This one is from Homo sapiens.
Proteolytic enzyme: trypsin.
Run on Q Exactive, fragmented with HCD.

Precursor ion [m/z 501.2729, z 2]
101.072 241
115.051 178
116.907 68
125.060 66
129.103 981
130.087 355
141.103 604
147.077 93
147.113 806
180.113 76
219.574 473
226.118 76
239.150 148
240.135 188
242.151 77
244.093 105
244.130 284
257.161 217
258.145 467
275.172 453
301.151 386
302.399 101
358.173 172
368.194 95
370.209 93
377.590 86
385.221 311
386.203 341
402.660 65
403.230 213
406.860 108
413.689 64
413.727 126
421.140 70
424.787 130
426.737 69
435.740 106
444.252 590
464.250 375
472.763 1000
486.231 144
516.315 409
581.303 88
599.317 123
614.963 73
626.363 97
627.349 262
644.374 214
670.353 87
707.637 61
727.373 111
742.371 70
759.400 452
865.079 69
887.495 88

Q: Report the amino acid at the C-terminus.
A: It is lysine (K).

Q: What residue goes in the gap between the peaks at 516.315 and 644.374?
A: They sit 128.059 apart, and that matches glutamine (Q) (residue mass 128.059).

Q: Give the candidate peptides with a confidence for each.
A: K(+114.04)DQLQQK
Chance of being right: 0.99

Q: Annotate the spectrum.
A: 129.103 is y1-H2O+; 147.113 is y1+; 258.145 is y2-NH3+; 275.172 is y2+; 759.400 is y6+; 516.315 is y4+; 130.087 is y1-NH3+; 386.203 is y3-NH3+; 385.221 is y3-H2O+; 627.349 is y5-NH3+; 101.072 is Q immonium; 257.161 is y2-H2O+; 644.374 is y5+; 403.230 is y3+; 358.173 is b2+; 486.231 is b3+; 599.317 is b4+; 727.373 is b5+; 370.209 is QLQ internal; 581.303 is b4-H2O+; 742.371 is y6-NH3+

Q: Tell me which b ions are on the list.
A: b2, b3, b4 and b5.

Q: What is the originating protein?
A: WD repeat-containing protein 18 (WDR18, Q9BV38), residues 70 to 76.

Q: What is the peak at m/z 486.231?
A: m/z 486.231 is assigned as b3+, that is, the first 3 residues (KDQ), charge 1+.

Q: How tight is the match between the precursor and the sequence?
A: Calculated m/z: 501.2724; error: +1.1 ppm.